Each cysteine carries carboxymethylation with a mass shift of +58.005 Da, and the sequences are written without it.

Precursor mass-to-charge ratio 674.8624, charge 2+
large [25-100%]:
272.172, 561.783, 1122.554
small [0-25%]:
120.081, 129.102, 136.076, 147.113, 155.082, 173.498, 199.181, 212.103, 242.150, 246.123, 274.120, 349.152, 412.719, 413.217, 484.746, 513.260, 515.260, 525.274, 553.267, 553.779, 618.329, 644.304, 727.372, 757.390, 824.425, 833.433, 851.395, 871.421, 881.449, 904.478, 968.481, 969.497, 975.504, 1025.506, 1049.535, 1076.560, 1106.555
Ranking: {"IIPGPNLENEPR": 0.99}
Modified residues: none
Theoretical neutral mass: 1347.7147 Da
Precursor mass error: -3.3 ppm
Share of listed intensity explained: 63%
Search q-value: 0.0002
What each peak is: 561.783 is y10++, 1122.554 is y10, 272.172 is y2, 484.746 is y8++, 1025.506 is y9, 644.304 is y5, 199.181 is a2, 757.390 is y6, 513.260 is y9++, 968.481 is y8, 871.421 is y7, 155.082 is internal PG, 618.329 is y11++, 515.260 is y4, 212.103 is internal PN, 553.267 is y10-NH3++

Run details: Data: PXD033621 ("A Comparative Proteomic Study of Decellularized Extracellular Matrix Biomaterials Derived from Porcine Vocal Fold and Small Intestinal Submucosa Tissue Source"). Species: Sus scrofa. Recorded for this sample: material: vocal fold; treatment: decellularized. The proteins underwent trypsin digestion. Instrument | Orbitrap Fusion.